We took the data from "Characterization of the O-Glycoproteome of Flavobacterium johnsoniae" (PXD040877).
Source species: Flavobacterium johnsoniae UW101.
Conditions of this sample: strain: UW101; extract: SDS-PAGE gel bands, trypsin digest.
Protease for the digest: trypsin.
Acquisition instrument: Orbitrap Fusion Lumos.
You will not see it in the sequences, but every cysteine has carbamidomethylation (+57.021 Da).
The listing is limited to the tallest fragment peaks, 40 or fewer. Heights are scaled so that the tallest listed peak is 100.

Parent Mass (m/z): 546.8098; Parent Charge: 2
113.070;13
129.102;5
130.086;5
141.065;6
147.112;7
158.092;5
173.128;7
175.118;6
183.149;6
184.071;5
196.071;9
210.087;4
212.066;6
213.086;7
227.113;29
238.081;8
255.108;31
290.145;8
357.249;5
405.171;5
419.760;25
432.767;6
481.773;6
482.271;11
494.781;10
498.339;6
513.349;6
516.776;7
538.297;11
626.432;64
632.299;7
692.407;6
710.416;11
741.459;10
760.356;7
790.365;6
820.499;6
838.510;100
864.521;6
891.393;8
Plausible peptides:
#1 [Delta:H(2)C(2)]-NNPDLRPIK, 80%
Observed mass: 1091.605 Da
Ions assigned: 838.51 -> y7, 626.43 -> y5, 255.11 -> b2, 227.11 -> a2, 419.76 -> y7^2+, 113.07 -> a1, 482.27 -> int. PDLR, 538.30 -> precursor-NH3^2+, 741.46 -> y6, 238.08 -> b2-NH3, 213.09 -> int. PD, 147.11 -> y1, 513.35 -> y4, 692.41 -> int. PDLRPI, 820.50 -> y7-H2O, 141.07 -> b1, 357.25 -> y3, 129.10 -> y1-H2O, 130.09 -> y1-NH3